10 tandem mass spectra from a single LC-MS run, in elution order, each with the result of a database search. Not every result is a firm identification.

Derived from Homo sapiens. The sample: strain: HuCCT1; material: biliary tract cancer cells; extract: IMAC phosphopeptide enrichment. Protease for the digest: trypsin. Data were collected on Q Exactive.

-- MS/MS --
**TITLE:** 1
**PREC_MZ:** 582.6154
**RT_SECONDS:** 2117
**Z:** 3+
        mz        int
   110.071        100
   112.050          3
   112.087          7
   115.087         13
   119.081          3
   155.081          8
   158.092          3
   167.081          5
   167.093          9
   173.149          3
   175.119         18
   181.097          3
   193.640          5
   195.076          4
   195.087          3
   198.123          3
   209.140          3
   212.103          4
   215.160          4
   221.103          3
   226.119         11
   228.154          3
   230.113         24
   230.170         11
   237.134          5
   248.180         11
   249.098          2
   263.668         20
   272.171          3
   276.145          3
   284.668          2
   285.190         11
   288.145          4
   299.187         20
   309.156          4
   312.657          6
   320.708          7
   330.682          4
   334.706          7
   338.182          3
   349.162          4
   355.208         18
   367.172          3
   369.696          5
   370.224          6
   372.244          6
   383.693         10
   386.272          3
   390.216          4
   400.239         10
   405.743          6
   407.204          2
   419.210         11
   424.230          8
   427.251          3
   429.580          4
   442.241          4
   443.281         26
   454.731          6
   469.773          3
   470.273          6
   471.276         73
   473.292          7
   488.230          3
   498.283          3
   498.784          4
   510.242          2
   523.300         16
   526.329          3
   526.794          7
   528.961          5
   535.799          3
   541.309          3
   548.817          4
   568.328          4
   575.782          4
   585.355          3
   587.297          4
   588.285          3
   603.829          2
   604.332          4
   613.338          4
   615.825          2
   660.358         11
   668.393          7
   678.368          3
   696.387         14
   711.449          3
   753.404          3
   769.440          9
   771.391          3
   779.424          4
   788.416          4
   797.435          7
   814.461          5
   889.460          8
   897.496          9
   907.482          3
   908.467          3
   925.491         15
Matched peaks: 110.071: Imm-H, 112.087: Imm-R-NH3, 193.640: b1^2+, 212.103: y3-H2O, 230.113: y3, 230.170: intact tag, 263.668: b3-H3PO4^2+, 299.187: b4-H3PO4^2+, 312.657: b3^2+, 334.706: b5-H3PO4^2+, 349.162: y4-H2O, 367.172: y4, 370.224: b6-H3PO4^2+, 383.693: b5^2+, 386.272: b1, 405.743: b7-H3PO4^2+, 419.210: b6^2+, 454.731: b7^2+, 469.773: b9-H3PO4^2+, 498.283: b10-H3PO4^2+, 510.242: b9-NH3^2+, 526.329: b3-H3PO4, 526.794: b11-H3PO4^2+, 575.782: b11^2+
Candidate sequences:
#1 (tmt)-RAS(ph)AAAAAGGGATGHPGG (prob. 99%)

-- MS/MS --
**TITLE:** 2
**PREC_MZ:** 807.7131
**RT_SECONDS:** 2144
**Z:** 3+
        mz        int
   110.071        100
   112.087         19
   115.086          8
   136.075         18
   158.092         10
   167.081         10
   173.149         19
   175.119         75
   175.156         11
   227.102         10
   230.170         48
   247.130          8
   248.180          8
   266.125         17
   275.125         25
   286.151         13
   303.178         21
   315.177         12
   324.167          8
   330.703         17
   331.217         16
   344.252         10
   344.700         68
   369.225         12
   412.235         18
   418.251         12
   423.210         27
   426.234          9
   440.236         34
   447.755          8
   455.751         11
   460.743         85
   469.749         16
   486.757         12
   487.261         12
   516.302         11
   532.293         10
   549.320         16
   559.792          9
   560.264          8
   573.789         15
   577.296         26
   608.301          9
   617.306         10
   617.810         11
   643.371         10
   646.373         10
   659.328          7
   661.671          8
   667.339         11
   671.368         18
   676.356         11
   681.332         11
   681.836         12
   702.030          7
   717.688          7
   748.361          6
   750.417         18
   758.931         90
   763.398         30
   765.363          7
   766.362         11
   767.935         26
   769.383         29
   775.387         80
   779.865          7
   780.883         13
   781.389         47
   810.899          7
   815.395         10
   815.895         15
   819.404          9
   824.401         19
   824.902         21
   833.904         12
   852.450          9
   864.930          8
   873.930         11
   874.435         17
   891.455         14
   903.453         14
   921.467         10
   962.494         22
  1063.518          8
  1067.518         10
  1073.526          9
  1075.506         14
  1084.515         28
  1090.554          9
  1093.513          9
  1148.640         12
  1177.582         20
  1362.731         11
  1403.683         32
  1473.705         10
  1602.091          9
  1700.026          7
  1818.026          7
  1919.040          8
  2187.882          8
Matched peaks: 110.071: Imm-H, 112.087: Imm-R-NH3, 136.075: Imm-Y, 158.092: y1-NH3, 175.119: y1, 227.102: internal PE, 230.170: intact tag, 247.130: internal HH-CO, 266.125: internal HQ, 275.125: internal HH, 286.151: y2-NH3, 303.178: y2, 324.167: internal SVH, 331.217: b1, 344.700: b4^2+, 418.251: b2, 423.210: y3-NH3, 426.234: b5^2+, 440.236: y3, 460.743: b6-H3PO4^2+, 532.293: b3, 560.264: y4-NH3, 573.789: b8-H3PO4^2+, 577.296: y4, 617.306: b9-H3PO4^2+, 617.810: b9-H3PO4^2+ iso1, 671.368: b4-NH3, 681.332: b10-H3PO4^2+, 681.836: b10-H3PO4^2+ iso1, 763.398: y6, 780.883: b12-H3PO4^2+, 824.401: b13-H3PO4^2+, 824.902: b13-H3PO4^2+ iso1, 873.930: b14-H3PO4^2+, 874.435: y7-NH3, 891.455: y7, 962.494: y8, 1073.526: y9-NH3, 1090.554: y9, 1177.582: y10, 1403.683: y12
Candidate sequences:
#1 (tmt)-TSNRYS(ph)PESQAQSVHHQR (prob. 99%)

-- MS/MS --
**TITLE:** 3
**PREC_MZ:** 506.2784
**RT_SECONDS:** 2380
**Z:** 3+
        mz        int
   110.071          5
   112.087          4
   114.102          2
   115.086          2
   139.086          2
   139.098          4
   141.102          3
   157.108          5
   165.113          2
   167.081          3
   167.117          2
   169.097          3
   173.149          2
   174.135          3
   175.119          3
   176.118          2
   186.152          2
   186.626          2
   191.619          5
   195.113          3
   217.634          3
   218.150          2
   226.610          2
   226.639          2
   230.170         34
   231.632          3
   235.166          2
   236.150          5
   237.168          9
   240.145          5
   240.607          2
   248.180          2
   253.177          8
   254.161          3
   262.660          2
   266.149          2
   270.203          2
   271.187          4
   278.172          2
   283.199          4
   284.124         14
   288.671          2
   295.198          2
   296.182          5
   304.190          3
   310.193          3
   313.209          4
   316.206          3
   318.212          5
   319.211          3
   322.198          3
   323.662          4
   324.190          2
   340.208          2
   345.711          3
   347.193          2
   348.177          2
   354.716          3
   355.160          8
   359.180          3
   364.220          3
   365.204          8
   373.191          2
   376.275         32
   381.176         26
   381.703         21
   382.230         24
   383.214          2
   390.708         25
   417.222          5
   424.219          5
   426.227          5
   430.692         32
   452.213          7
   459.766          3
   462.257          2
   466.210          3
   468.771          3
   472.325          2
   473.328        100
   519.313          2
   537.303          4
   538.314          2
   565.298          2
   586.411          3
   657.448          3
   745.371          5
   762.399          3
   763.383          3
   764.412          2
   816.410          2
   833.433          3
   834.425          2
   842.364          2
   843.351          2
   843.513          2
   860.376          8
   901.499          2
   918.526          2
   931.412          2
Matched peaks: 112.087: Imm-R-NH3, 230.170: intact tag, 237.168: y2^2+, 376.275: y1, 381.703: b5-H3PO4^2+, 417.222: b6-H3PO4^2+, 430.692: b5^2+, 466.210: b6^2+, 473.328: y2, 586.411: y3, 657.448: y4, 762.399: b5-H3PO4, 833.433: b6-H3PO4, 842.364: b5-H2O, 843.351: b5-NH3, 860.376: b5, 931.412: b6
Candidate sequences:
#1 (tmt)-GS(ph)SYRALPK(tmt) (prob. 45%)
#2 (tmt)-GSS(ph)YRALPK(tmt) (prob. 35%)
#3 (tmt)-GSSY(ph)RALPK(tmt) (prob. 5%)

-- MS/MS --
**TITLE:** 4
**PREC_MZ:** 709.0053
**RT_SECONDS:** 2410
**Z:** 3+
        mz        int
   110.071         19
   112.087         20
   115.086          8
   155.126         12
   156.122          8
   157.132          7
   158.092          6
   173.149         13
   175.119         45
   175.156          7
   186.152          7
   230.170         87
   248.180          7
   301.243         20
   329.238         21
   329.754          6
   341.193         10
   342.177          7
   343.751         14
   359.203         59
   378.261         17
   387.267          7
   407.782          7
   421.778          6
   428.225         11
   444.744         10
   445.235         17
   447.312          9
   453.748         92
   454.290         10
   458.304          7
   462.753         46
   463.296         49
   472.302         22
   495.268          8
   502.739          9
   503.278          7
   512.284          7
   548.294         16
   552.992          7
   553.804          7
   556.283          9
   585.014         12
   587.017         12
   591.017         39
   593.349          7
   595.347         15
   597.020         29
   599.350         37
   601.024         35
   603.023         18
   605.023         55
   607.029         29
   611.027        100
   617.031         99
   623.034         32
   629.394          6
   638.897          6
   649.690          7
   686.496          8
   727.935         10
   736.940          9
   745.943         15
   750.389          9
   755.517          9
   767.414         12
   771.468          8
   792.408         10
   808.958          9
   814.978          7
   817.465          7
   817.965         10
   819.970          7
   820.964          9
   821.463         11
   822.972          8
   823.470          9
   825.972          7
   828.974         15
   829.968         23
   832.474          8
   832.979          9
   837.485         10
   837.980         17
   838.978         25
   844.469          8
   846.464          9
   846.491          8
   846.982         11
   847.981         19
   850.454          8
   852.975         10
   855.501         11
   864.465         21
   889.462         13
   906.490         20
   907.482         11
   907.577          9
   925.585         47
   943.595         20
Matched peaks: 112.087: Imm-R-NH3, 158.092: y1-NH3, 175.119: y1, 230.170: intact tag, 301.243: a1, 329.238: b1, 341.193: y3-H2O, 342.177: y3-NH3, 343.751: b2^2+, 359.203: y3, 378.261: b3-H3PO4^2+, 421.778: b4-H3PO4^2+, 428.225: y4-H3PO4, 453.748: y8-H3PO4^2+, 502.739: y8^2+, 512.284: b5-H3PO4^2+, 556.283: y5-H3PO4, 686.496: b2, 755.517: b3-H3PO4, 906.490: y8-H3PO4
Candidate sequences:
#1 (tmt)-VK(tmt)S(ph)ST(ph)PPRQS(ph)PSR (prob. 55%)
#2 (tmt)-VK(tmt)SS(ph)T(ph)PPRQS(ph)PSR (prob. 40%)

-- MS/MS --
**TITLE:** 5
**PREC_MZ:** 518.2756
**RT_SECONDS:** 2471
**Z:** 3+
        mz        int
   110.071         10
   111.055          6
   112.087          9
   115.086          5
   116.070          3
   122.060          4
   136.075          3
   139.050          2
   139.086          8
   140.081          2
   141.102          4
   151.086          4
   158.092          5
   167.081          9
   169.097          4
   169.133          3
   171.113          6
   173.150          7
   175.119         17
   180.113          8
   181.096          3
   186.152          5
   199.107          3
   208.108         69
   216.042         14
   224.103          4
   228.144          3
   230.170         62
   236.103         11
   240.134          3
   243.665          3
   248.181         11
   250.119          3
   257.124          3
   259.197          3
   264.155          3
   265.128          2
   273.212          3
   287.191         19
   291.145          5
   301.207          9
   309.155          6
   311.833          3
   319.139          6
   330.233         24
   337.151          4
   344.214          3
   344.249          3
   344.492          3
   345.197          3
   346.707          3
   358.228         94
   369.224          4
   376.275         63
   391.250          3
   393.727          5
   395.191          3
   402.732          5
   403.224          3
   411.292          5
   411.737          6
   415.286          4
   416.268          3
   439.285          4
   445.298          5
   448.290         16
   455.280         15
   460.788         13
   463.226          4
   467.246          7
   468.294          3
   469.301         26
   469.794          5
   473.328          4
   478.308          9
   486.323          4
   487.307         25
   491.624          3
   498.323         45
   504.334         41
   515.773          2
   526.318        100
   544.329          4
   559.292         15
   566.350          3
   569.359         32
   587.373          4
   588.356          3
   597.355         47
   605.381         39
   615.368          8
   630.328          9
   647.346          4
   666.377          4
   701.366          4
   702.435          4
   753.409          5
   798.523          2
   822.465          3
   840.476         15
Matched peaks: 141.102: internal AP-CO, 169.097: internal AP, 171.113: internal PT-CO, 181.096: internal PT-H2O, 199.107: internal PT, 230.170: intact tag, 240.134: internal APA, 259.197: a1, 287.191: b1, 330.233: a2, 358.228: b2, 376.275: y1, 455.280: b3, 486.323: y2-H2O, 487.307: y2-NH3, 498.323: a4, 504.334: y2, 526.318: b4, 569.359: a5, 587.373: y3-H2O, 588.356: y3-NH3, 597.355: b5, 605.381: y3, 666.377: b6-H2O, 702.435: y4, 753.409: b7-H3PO4
Candidate sequences:
#1 (tmt)-GAPAASS(ph)PTQK(tmt) (prob. 75%)
#2 (tmt)-GAPAAS(ph)SPTQK(tmt) (prob. 20%)

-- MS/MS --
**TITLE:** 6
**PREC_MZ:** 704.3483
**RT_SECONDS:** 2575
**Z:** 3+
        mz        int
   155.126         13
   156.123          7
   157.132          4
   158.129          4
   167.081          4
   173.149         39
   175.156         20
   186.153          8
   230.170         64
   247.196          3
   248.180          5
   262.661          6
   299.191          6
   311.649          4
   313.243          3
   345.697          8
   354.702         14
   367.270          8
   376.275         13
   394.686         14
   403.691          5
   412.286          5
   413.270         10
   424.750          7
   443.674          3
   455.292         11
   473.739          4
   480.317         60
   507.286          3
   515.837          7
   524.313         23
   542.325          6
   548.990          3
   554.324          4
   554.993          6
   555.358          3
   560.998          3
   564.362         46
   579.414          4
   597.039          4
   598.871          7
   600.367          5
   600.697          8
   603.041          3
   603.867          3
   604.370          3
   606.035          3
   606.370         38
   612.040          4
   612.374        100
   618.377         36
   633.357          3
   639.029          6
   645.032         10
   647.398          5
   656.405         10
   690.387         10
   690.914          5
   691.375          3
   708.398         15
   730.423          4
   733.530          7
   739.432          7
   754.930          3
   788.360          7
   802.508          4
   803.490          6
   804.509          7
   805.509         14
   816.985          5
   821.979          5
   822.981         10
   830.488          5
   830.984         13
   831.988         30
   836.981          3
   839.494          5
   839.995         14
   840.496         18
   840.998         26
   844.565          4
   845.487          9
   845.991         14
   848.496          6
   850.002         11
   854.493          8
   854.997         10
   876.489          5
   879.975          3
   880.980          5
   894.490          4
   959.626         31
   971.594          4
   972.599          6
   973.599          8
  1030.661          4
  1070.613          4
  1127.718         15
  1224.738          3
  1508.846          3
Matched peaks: 230.170: intact tag, 311.649: b3-H3PO4^2+, 367.270: y2^2+, 376.275: y1, 443.674: b5-H3PO4^2+, 455.292: b2-H3PO4, 480.317: y4^2+, 515.837: y5^2+, 555.358: y6-H2O^2+, 564.362: y6^2+, 598.871: y7-H3PO4^2+, 647.398: y8-H3PO4^2+, 733.530: y2, 844.565: y3-H2O, 959.626: y4, 1030.661: y5, 1127.718: y6
Candidate sequences:
#1 (tmt)-S(ph)RS(ph)PS(ph)PAPEK(tmt)K(tmt) (prob. 95%)

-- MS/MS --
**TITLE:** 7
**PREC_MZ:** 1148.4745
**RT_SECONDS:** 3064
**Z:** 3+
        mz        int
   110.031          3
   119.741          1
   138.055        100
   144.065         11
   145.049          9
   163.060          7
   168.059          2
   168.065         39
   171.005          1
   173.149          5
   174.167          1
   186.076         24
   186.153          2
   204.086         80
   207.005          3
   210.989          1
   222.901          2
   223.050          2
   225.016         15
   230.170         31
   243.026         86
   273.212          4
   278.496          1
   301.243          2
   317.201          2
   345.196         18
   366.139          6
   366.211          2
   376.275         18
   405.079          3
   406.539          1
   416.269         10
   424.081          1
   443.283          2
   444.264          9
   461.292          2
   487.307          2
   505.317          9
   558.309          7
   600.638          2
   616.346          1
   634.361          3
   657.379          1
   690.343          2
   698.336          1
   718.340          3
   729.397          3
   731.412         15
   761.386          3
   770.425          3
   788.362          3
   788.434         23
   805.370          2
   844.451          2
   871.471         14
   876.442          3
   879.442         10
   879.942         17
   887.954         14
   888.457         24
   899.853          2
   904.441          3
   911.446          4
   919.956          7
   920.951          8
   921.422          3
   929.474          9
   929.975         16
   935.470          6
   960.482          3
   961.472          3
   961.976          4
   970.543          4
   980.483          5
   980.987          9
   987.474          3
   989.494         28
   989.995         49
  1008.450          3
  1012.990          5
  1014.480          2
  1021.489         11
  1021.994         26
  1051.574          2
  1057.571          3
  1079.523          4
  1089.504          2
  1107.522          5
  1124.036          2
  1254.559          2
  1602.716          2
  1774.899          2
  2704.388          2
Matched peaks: 230.170: intact tag, 317.201: b1, 366.211: y4^2+, 376.275: y1, 487.307: y2-H2O, 505.317: y2, 616.346: y3-H2O, 634.361: y3, 731.412: y4, 770.425: y5-H2O, 788.434: y5
Candidate sequences:
#1 (tmt)-SSEEGPGDS(ph)AS(ph)PVFTAPAES(ph)EGPGPEEK(tmt) (prob. 20%)
#2 (tmt)-SSEEGPGDSAS(ph)PVFT(ph)APAES(ph)EGPGPEEK(tmt) (prob. 5%)
#3 (tmt)-SSEEGPGDS(ph)AS(ph)PVFT(ph)APAESEGPGPEEK(tmt) (prob. 5%)
#4 (tmt)-SS(ph)EEGPGDSAS(ph)PVFTAPAES(ph)EGPGPEEK(tmt) (prob. 5%)
#5 other (prob. 65%)

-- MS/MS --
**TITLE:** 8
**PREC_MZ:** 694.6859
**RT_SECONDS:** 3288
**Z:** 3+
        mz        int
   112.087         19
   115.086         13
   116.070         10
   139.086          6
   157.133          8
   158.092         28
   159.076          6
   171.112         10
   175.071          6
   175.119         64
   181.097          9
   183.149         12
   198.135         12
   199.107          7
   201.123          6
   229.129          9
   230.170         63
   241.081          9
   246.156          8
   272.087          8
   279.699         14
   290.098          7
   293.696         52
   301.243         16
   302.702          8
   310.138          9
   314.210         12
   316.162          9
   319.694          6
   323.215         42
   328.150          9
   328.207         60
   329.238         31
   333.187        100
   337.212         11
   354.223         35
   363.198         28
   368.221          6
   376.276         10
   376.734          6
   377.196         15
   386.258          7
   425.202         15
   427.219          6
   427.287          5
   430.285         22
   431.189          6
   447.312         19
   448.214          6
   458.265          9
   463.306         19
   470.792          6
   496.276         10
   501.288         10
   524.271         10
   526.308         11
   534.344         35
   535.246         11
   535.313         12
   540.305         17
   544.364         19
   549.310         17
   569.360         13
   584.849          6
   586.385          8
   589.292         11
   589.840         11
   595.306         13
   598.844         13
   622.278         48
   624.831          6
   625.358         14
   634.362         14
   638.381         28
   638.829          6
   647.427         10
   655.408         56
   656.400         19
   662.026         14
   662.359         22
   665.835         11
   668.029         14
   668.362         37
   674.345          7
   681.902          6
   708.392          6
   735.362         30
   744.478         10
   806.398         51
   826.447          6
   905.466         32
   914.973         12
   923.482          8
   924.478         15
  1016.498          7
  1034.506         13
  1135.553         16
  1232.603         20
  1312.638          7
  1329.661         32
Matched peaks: 112.087: Imm-R-NH3, 158.092: y1-NH3, 159.076: internal SA, 171.112: internal VA, 175.071: internal SS, 175.119: y1, 201.123: internal IS, 229.129: y2-NH3, 230.170: intact tag, 246.156: y2, 272.087: internal SSD-H2O, 290.098: internal SSD, 293.696: b3^2+, 301.243: a1, 316.162: y3-NH3, 328.207: b4-H2O^2+, 329.238: b1, 333.187: y3, 337.212: b4^2+, 376.734: b5-H2O^2+, 430.285: b2, 431.189: y4-NH3, 448.214: y4, 535.246: y5, 540.305: b8-H3PO4^2+, 569.360: b3-NH3, 586.385: b3, 589.292: b8^2+, 589.840: b9-H3PO4^2+, 622.278: y6, 625.358: b10-H3PO4^2+, 638.829: b9^2+, 655.408: b4-H2O, 662.026: parent-H3PO4^3+, 662.359: parent-H3PO4^3+ iso1, 665.835: b10-NH3^2+, 674.345: b10^2+, 681.902: b11-H3PO4^2+, 735.362: y7, 806.398: y8, 826.447: b14-H3PO4^2+, 905.466: y9, 1016.498: y10-H2O, 1034.506: y10
Candidate sequences:
#1 (tmt)-VTRSPPT(ph)Q(deam)VAISSDSAR (prob. 90%)

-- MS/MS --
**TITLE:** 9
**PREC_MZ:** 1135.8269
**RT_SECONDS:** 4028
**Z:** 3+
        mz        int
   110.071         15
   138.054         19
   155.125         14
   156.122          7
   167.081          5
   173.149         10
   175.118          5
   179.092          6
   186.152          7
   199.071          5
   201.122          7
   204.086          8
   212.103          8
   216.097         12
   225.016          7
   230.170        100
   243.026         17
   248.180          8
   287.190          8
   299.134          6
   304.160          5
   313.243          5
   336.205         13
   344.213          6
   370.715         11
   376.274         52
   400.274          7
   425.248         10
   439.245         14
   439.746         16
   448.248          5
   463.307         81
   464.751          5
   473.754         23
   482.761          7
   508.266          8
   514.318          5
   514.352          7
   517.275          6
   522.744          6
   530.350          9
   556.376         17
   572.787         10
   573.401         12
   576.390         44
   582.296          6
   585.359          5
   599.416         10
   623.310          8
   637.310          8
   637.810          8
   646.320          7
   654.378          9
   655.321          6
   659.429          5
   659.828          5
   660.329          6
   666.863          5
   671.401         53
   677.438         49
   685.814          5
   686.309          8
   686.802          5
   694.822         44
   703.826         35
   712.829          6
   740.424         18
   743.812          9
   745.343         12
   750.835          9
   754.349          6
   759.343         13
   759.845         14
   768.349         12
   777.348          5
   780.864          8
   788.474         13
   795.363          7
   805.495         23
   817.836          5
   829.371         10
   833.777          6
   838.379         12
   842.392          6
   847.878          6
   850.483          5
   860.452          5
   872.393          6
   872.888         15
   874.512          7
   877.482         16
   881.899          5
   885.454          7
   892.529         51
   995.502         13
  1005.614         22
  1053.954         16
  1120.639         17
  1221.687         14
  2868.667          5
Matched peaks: 110.071: Imm-H, 201.122: internal LS, 216.097: internal SQ, 230.170: intact tag, 287.190: b1, 336.205: b4^2+, 370.715: b5-H3PO4^2+, 376.274: y1, 400.274: b2, 439.245: b6-H3PO4^2+, 463.307: y2, 482.761: b7-H3PO4^2+, 522.744: b7-H2O^2+, 556.376: b3, 576.390: y3, 654.378: b4-NH3, 655.321: b10-H3PO4^2+, 659.429: y4-H2O, 666.863: y10-NH3^2+, 671.401: b4, 677.438: y4, 712.829: b11-H3PO4^2+, 740.424: b5-H3PO4, 777.348: b12-H3PO4^2+, 788.474: y5-NH3, 805.495: y5, 817.836: b12-NH3^2+, 874.512: y6-H2O, 877.482: b6-H3PO4, 892.529: y6, 1005.614: y7, 1120.639: y8, 1221.687: y9
Candidate sequences:
#1 (tmt)-GLRDS(ph)HSSEEDEAS(ph)S(ph)QTDLSQTISK(tmt) (prob. 80%)
#2 other (prob. 20%)

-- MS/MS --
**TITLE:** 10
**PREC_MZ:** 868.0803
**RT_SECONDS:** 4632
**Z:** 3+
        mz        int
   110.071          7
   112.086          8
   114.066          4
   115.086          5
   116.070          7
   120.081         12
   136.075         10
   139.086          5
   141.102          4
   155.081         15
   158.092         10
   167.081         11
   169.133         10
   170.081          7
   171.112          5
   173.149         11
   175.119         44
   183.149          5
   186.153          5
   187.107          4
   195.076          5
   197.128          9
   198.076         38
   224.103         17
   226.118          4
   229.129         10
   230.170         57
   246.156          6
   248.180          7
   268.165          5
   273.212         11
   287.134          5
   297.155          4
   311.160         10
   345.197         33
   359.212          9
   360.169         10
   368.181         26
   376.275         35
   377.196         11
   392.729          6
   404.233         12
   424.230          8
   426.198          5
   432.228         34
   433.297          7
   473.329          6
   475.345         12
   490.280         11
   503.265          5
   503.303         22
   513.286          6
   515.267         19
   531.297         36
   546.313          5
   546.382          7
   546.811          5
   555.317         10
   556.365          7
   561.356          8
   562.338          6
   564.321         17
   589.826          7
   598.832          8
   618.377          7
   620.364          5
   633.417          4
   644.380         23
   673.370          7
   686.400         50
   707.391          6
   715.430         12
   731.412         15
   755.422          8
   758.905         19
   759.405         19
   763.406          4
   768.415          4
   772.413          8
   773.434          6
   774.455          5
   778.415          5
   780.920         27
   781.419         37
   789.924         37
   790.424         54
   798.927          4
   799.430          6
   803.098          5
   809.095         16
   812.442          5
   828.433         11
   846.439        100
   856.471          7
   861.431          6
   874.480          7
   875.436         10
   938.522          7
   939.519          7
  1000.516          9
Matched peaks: 112.086: Imm-R-NH3, 158.092: y1-NH3, 175.119: y1, 229.129: y2-NH3, 230.170: intact tag, 246.156: y2, 360.169: y3-NH3, 377.196: y3, 490.280: y4, 513.286: b3-NH3, 555.317: y10-H2O^2+, 564.321: y10^2+, 598.832: y11-H3PO4^2+, 686.400: y6, 755.422: y7-H2O, 773.434: y7, 789.924: y15-H3PO4^2+, 790.424: y15-H3PO4^2+ iso1, 856.471: y8-H2O, 874.480: y8
Candidate sequences:
#1 (tmt)-NSVLS(ph)DPGLDS(ph)PRTSPVIMAR with an M+1 precursor (prob. 55%)
#2 (tmt)-N(deam)S(ph)VLS(ph)DPGLDSPRTSPVIMAR (prob. 20%)
#3 (tmt)-NS(ph)VLSDPGLDS(ph)PRTSPVIMAR with an M+1 precursor (prob. 10%)